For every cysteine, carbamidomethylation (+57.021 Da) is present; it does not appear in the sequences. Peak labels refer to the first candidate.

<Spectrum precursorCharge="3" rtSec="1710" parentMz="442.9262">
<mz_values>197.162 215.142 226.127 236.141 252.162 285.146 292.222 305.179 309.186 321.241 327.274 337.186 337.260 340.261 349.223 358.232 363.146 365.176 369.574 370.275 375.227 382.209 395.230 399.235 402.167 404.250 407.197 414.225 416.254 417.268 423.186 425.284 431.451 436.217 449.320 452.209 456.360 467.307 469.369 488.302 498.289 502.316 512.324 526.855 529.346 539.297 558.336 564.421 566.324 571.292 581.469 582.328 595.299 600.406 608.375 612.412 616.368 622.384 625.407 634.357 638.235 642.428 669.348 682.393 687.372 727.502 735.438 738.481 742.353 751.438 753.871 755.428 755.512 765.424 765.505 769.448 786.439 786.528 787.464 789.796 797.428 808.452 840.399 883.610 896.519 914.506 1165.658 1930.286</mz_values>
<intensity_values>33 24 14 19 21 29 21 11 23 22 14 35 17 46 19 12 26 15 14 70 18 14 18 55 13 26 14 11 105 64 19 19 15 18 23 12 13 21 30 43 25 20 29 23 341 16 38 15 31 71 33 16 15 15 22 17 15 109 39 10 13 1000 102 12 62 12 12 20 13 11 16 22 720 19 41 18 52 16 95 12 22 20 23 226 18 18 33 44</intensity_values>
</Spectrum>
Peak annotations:
305.18: y3 +SAK
404.25: y4 +V
687.37: y7 +EGP
786.44: y8 +V
769.45: b7
669.35: y7-H2O
896.52: y9-H2O
395.23: b4-H2O
622.38: b6-H2O
751.44: b7-H2O
808.45: b8-H2O
582.33: b12-NH3 2+
215.14: a2
Suggested sequence: ELGLKVEGPVSAK 90%
Modifications: none; Calculated monoisotopic mass: 1325.7555 Da; Matched intensity: 11%; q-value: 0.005; Species: Flavobacterium johnsoniae; Order not fixed by the main ion series: E1-K5, G8-P9, S11-K13

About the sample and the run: Sample species: Flavobacterium johnsoniae. The digest was prepared with trypsin. Source instrument: timsTOF Pro.